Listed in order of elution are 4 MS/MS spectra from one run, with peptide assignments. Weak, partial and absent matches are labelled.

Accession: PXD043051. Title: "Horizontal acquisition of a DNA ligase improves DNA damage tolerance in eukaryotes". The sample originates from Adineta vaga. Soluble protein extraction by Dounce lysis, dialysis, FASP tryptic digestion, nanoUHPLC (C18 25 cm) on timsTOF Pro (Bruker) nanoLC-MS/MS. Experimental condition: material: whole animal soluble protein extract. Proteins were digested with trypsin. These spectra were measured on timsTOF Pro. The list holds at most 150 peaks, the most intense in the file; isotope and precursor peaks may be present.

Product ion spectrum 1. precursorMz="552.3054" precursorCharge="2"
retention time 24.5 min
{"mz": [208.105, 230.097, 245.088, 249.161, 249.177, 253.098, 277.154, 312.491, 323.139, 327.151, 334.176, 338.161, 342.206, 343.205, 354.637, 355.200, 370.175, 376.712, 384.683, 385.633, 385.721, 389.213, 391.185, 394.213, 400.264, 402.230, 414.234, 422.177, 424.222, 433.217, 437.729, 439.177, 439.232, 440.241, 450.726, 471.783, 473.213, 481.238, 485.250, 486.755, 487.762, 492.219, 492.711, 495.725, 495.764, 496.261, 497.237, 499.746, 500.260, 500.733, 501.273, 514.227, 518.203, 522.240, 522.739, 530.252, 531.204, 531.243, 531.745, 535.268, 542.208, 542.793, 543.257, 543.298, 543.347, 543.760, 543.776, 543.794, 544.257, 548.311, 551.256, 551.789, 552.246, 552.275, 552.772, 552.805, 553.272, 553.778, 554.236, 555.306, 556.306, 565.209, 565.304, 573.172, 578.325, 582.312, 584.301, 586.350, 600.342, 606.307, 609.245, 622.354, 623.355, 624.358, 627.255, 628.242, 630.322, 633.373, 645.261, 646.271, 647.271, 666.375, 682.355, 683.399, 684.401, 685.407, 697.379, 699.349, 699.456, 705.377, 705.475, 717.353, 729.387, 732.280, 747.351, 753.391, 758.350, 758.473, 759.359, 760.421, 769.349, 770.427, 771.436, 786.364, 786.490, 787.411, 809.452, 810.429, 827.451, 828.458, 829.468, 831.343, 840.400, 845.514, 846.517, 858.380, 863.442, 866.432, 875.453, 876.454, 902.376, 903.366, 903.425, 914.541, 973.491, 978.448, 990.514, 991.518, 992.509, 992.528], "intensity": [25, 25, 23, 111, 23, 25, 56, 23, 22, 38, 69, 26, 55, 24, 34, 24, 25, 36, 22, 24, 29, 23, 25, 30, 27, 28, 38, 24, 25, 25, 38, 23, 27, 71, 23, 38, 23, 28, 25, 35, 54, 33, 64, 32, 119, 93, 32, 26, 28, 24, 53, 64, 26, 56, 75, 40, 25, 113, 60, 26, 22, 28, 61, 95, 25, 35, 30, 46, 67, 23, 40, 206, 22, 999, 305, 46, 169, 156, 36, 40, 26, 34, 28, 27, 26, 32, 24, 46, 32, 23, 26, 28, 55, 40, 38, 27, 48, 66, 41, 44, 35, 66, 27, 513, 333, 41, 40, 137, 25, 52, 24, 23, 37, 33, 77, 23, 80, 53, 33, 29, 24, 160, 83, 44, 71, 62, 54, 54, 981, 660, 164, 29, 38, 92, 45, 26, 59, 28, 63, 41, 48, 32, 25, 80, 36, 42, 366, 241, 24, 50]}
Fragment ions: 249.161 -> a2 | 277.154 -> b2 | 334.176 -> b3 | 342.206 -> y5++ | 376.712 -> y6-H2O++ | 385.721 -> y6++ | 400.264 -> y3 | 414.234 -> y7++ | 440.241 -> int PWR | 486.755 -> y8-H2O++ | 495.764 -> y8++ | 496.261 -> y8++ isotope | 500.260 -> b5-H2O | 543.298 -> precursor-H2O++ | 586.350 -> y4 | 666.375 -> y5-NH3 | 683.399 -> y5 | 684.401 -> y5 isotope | 685.407 -> y5 2nd isotope | 753.391 -> y6-NH3 | 770.427 -> y6 | 771.436 -> y6 isotope | 809.452 -> y7-H2O | 810.429 -> y7-NH3 | 827.451 -> y7 | 828.458 -> y7 isotope | 829.468 -> y7 2nd isotope | 973.491 -> y8-NH3 | 990.514 -> y8 | 991.518 -> y8 isotope | 992.528 -> y8 2nd isotope
Suggested sequence: IYGSPWRPK (90%)
Explained intensity: 43%; Residues the ladder does not order: R7-K9

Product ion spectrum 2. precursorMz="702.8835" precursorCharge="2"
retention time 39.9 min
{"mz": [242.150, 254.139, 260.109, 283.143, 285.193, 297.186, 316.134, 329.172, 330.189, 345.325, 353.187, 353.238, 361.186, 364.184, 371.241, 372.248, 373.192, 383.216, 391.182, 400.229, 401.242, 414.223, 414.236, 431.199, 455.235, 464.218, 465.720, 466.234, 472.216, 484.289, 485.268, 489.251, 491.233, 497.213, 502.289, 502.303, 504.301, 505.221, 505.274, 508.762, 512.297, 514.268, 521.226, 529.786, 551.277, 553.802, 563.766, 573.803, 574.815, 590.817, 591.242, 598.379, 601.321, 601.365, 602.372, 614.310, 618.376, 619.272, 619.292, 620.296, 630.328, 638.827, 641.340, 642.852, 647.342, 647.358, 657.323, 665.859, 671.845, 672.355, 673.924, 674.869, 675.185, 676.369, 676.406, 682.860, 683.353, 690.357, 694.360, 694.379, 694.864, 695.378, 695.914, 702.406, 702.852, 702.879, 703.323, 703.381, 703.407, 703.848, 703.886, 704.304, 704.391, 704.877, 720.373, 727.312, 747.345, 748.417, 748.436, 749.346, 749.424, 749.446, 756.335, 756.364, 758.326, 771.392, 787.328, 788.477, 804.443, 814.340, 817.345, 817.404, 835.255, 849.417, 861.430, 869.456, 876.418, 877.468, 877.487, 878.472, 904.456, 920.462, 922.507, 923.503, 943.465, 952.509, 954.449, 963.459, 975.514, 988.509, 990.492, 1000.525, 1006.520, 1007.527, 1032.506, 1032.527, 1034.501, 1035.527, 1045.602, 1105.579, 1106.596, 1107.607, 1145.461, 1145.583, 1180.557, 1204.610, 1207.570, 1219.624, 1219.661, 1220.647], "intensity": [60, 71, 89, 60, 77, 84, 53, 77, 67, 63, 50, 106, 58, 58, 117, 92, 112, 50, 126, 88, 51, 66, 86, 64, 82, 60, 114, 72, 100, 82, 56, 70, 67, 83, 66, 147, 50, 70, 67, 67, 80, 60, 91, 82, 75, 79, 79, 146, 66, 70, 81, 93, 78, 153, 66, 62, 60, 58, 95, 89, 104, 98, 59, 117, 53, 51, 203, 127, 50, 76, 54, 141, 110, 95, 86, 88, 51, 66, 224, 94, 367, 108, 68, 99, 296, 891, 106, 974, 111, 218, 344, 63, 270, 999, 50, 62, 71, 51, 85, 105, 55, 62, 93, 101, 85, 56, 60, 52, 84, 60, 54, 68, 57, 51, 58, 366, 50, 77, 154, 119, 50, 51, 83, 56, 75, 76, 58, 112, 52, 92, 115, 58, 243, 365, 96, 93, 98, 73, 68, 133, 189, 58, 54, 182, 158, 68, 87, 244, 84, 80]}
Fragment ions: 283.143 -> b3-NH3 | 484.289 -> y4-H2O | 485.268 -> y4-NH3 | 502.303 -> y4 | 601.321 -> y10-H2O++ | 601.365 -> y5 | 602.372 -> y5 isotope | 657.323 -> b6 | 665.859 -> y11-NH3++ | 694.360 -> precursor-NH3++ | 694.864 -> precursor-NH3++ isotope | 702.879 -> precursor++ | 703.381 -> precursor++ isotope | 703.886 -> precursor++ 2nd isotope | 704.391 -> precursor++ 3rd isotope | 748.436 -> y6 | 749.446 -> y6 isotope | 877.468 -> y7 | 988.509 -> y8-H2O | 1006.520 -> y8 | 1105.579 -> y9 | 1219.624 -> y10
Suggested sequence: GKNVEEFVNQLK (95%)
Explained intensity: 29%; Residues the ladder does not order: G1-K2, N9-K12

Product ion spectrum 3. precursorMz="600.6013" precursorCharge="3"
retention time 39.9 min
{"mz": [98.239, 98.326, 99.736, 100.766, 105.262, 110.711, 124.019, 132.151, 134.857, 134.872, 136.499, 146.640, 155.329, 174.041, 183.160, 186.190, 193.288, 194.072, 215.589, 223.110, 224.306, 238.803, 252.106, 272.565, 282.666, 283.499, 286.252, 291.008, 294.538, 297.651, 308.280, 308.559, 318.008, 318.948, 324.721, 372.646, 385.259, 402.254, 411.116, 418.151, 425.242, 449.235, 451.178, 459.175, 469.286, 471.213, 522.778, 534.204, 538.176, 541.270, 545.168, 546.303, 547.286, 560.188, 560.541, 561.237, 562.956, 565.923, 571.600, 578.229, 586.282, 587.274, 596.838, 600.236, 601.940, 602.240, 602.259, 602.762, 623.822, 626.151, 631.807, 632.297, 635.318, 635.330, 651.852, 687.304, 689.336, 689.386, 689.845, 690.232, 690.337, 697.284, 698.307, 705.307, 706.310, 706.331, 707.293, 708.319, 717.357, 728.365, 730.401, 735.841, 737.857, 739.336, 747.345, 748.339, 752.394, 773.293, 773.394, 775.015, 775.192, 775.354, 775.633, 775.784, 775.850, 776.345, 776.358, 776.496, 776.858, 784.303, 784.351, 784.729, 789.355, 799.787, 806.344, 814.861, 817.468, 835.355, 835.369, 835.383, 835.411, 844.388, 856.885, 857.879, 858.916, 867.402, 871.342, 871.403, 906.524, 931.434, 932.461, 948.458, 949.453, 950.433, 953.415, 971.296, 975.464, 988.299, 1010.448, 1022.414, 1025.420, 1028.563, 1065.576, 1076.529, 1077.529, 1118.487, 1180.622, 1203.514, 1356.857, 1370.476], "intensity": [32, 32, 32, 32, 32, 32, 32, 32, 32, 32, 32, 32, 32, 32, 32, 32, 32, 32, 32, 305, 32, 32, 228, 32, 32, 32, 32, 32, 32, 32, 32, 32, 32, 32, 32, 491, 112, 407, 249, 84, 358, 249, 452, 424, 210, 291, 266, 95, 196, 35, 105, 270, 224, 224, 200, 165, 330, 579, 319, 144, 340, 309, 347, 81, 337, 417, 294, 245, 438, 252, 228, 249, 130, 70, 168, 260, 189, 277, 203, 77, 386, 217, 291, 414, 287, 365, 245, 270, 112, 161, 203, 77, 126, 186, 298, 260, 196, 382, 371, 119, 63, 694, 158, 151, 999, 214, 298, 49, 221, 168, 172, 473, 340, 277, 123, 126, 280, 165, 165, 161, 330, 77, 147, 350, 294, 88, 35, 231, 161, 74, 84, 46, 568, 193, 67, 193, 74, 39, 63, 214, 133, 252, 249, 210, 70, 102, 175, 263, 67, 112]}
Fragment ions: 223.110 -> a2 | 449.235 -> y5 | 538.176 -> b5 | 631.807 -> y11++ | 689.336 -> y12++ | 706.331 -> y7 | 775.354 -> y14++ | 775.850 -> y14++ isotope | 776.345 -> y14++ 2nd isotope | 776.358 -> y14++ 2nd isotope | 776.858 -> y14++ 3rd isotope | 835.355 -> y8 | 856.885 -> y15++ | 931.434 -> y9-NH3 | 948.458 -> y9 | 1076.529 -> y10 | 1077.529 -> y10 isotope
Suggested sequence: SYGDDWKIEC[Carbamidomethyl]PTGSGK (75%)

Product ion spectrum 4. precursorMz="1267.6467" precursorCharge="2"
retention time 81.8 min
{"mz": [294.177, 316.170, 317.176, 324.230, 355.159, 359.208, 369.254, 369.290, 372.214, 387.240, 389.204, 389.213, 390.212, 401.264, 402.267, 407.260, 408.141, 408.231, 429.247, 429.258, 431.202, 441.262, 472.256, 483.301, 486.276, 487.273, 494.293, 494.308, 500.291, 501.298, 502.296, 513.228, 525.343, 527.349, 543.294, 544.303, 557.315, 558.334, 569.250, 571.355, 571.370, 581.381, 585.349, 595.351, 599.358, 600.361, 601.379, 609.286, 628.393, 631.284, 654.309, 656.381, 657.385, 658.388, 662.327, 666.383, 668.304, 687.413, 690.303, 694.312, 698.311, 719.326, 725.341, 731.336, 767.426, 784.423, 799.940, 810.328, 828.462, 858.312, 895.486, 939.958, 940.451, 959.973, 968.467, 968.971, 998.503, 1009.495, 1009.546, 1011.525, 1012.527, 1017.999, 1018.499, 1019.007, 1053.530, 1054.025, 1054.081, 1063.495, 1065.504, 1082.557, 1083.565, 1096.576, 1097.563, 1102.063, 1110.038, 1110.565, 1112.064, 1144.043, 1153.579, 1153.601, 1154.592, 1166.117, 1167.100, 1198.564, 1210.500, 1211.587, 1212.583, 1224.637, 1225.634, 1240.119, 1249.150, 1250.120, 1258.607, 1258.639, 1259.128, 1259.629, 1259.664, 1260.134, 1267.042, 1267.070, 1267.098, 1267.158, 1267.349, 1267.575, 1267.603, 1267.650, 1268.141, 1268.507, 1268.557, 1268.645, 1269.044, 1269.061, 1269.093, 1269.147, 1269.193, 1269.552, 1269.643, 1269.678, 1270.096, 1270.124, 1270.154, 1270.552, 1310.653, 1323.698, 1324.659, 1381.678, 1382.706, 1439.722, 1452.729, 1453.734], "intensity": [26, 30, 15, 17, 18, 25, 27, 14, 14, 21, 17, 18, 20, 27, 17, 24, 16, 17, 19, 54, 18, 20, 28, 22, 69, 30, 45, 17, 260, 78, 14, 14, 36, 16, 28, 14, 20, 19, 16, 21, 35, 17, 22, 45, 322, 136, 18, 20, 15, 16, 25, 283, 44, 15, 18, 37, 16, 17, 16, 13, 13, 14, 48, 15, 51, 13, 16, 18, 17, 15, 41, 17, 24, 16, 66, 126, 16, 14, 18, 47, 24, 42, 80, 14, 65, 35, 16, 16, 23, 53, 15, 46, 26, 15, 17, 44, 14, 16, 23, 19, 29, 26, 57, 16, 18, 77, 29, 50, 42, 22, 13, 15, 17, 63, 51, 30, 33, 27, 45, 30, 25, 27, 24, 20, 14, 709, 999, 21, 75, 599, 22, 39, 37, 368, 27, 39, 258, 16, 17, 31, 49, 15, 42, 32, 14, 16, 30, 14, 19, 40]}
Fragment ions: no assignments
Suggested sequence: unidentified